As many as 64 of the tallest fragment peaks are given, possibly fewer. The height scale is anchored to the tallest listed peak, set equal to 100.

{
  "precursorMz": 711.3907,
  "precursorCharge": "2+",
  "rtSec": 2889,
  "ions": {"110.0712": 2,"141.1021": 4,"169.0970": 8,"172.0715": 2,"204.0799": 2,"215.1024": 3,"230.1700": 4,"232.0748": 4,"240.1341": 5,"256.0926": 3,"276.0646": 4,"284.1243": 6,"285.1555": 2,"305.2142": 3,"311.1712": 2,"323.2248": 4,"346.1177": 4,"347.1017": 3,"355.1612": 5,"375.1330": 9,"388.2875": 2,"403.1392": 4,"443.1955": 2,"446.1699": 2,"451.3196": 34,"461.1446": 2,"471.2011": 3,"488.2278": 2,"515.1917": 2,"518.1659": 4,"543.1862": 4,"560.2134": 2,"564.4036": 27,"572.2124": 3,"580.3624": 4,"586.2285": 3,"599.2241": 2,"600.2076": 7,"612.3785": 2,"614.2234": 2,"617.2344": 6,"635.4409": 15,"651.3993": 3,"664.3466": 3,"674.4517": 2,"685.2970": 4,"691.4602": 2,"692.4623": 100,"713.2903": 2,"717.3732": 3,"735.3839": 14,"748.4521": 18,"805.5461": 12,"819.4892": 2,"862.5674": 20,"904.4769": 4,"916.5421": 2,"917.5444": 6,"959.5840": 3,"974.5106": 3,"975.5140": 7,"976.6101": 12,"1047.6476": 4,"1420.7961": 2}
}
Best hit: VDC(cam)ANGIGALK(tmtpro)
ID confidence: confident
Calculated mass: 1420.7669 Da
Precursor error: -0.0 ppm
Share of listed intensity explained: 67%
Cleavages seen: 9 of 10
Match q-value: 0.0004
Neutral mass: 1420.767 Da
Residues whose order the peaks leave open: V1-D2
Assignments:
internal-NG 172.0715
internal-C(cam)A-CO 204.0799
b2 215.1024
internal-C(cam)A 232.0748
internal-DC(cam) 276.0646
internal-NGI 285.1555
cleaved tag 305.2142
internal-C(cam)AN 346.1177
internal-DC(cam)A 347.1017
b3 375.1330
internal-C(cam)ANG 403.1392
b4 446.1699
y1 451.3196
internal-DC(cam)AN 461.1446
b5-NH3 543.1862
b5 560.2134
y2 564.4036
b6-H2O 599.2241
b6-NH3 600.2076
b6 617.2344
y3 635.4409
y4-H2O 674.4517
y4 692.4623
b7-NH3 713.2903
y5 805.5461
y6 862.5674
y7-NH3 959.5840
y7 976.6101
y8 1047.6476

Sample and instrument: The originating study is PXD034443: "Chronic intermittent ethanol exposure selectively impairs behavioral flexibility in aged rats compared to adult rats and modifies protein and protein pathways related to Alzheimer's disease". Biological source: Rattus norvegicus. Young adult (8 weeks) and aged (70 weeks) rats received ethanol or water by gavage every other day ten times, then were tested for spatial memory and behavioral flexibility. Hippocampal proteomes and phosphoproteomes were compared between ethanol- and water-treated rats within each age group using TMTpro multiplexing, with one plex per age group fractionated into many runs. Conditions of this sample: material: hippocampus; time: young adult (8 weeks old at start); tmt mix: ethanol gavage and water gavage rats; fraction: 19. Proteolysis was carried out with trypsin. The experiment used Q Exactive HF as its mass spectrometer.